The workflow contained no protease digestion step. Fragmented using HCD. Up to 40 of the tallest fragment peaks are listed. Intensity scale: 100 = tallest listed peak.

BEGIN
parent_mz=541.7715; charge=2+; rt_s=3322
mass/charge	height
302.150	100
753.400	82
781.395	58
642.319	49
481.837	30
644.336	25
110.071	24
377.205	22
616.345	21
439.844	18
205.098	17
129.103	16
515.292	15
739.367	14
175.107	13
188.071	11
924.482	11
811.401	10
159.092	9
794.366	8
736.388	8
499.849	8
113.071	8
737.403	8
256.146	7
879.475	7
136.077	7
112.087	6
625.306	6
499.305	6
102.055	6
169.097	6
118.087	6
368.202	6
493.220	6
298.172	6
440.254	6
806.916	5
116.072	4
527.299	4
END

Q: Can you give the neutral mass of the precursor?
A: With 1.00728 as the proton mass, (m/z − 1.00728) × 2 = 1081.528 Da.

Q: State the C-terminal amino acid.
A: Tryptophan, W.

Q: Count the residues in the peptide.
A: Length: 9 residues.

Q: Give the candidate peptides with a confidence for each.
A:
#1 GTISREHPW (prob. 99%)

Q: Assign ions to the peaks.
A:
102.055 imm. E
110.071 imm. H
112.087 imm. R-17
159.092 imm. W
205.098 y_1
302.150 y_2
515.292 b_5
616.345 a_6
644.336 b_6
753.400 a_7
781.395 b_7
794.366 y_6-17

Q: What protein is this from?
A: Small ribosomal subunit protein uS2B (RPSA2, A0A8I5KQE6), residues 187 to 195; the same sequence is also encoded elsewhere (other genes: 1).

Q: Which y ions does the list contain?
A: y1 and y2.